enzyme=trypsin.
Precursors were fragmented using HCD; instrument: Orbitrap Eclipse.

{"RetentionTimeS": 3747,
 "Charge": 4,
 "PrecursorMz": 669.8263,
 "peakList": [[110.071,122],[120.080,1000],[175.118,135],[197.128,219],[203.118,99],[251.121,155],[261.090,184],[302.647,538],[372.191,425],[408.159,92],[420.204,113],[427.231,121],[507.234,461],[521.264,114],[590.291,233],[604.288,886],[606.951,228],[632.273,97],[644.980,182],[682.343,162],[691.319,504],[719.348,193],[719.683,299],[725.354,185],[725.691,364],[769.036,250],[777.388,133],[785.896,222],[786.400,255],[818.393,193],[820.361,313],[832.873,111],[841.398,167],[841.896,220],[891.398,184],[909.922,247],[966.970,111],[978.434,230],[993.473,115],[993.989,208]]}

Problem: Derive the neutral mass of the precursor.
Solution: 2675.276 Da, calculated as (m/z − 1.00728) × 4.

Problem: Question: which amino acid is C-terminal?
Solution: Residue: arginine (R).

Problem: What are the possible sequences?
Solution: (pyro)-QLFMELLHQRPGHQSAESPSMNR - 99%

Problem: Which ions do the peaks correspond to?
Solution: {"120.080": "imm F", "604.288": "y5", "302.647": "y5²⁺", "691.319": "y6", "507.234": "y4", "372.191": "b3", "725.691": "y19³⁺ 13C", "820.361": "y7", "786.400": "b13²⁺ 13C", "769.036": "y20³⁺", "909.922": "y16²⁺", "978.434": "y9", "606.951": "y16³⁺", "785.896": "b13²⁺", "841.896": "y15²⁺ 13C", "197.128": "a2", "725.354": "y19³⁺", "261.090": "int(ME)", "891.398": "y8", "841.398": "y15²⁺", "682.343": "y18³⁺", "175.118": "y1", "777.388": "b13-NH3²⁺", "110.071": "imm H", "420.204": "y3", "832.873": "y15-NH3²⁺", "632.273": "b5", "408.159": "int(FME)"}

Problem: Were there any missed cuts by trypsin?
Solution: The peptide contains none.

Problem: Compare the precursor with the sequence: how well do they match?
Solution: Expected m/z 669.8247; deviation +2.4 ppm.

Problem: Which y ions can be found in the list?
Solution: y1, y3, y4, y5, y6, y7, y8, y9, y15, y16, y18, y19 and y20.

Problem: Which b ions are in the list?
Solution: b3, b5 and b13.